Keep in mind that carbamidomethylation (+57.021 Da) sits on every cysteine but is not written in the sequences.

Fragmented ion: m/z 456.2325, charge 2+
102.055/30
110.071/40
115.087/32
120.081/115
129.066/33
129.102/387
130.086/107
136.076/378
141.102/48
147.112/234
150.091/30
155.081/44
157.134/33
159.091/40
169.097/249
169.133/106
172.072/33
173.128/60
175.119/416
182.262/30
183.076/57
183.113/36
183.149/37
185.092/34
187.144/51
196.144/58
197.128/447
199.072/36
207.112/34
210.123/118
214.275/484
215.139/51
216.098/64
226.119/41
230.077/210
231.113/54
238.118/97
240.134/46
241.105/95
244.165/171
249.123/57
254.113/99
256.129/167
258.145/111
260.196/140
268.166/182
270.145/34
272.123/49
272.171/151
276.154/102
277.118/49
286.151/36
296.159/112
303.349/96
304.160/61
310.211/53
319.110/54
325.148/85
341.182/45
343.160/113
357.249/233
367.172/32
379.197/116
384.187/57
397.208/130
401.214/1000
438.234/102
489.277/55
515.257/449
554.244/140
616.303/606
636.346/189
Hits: {"[Gln->pyro-Glu]-QAITNPER": "99%"}
Mods: cyclisation to pyroglutamate on the N-terminus
Chemical formula: C38H62N12O14
Calculated monoisotopic mass: 910.4508 Da
Share of listed intensity explained: 35%
Bond coverage: 6 of 7
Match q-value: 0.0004
Order not fixed by the main ion series: Q1-A2
Explained peaks:
175.12  y1
304.16  y2
401.21  y3
515.26  y4
616.30  y5
183.08  b2
296.16  b3
397.21  b4
286.15  y2-H2O
384.19  y3-NH3
249.12  y4-H2O 2+
379.20  b4-H2O
155.08  a2
268.17  a3
102.06  E immonium

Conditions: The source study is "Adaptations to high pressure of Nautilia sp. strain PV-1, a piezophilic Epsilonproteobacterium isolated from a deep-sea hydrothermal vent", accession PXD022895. The sample is from Nautilia sp. PV-1. Sample details: strain: PV-1; material: cells; genome: NZ_CP026530. Peptides were produced with trypsin as the protease. Mass spectrometer used: Q Exactive HF.